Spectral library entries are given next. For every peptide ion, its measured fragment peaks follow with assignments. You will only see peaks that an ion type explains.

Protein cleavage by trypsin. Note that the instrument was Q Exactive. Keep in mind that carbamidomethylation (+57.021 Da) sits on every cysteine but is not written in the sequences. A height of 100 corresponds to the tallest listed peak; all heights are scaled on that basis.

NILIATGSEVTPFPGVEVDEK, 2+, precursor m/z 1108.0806
199.181 : 6.9% "int(IL-28)"
200.139 : 60.0% "a2"
227.175 : 18.9% "int(IL)"
228.134 : 66.9% "b2"
254.150 : 9.5% "int(PGV)"
276.155 : 6.1% "y2"
341.218 : 100.0% "b3"
383.191 : 5.7% "int(PGVE)"
391.181 : 7.4% "y3"
454.302 : 22.1% "b4"
482.261 : 7.5% "int(PGVEV)"
525.338 : 10.6% "b5"
597.289 : 7.2% "int(PGVEVD)"
619.294 : 21.1% "y5"
872.437 : 92.8% "y8"
1019.503 : 5.8% "y9"
1116.557 : 73.4% "y10"
1217.609 : 35.7% "y11"
1316.670 : 8.3% "y12"
1532.744 : 8.9% "y14"
1589.764 : 10.4% "y15"
1761.851 : 7.4% "y17"
1762.861 : 9.9% "y17+i"
Certainty: firm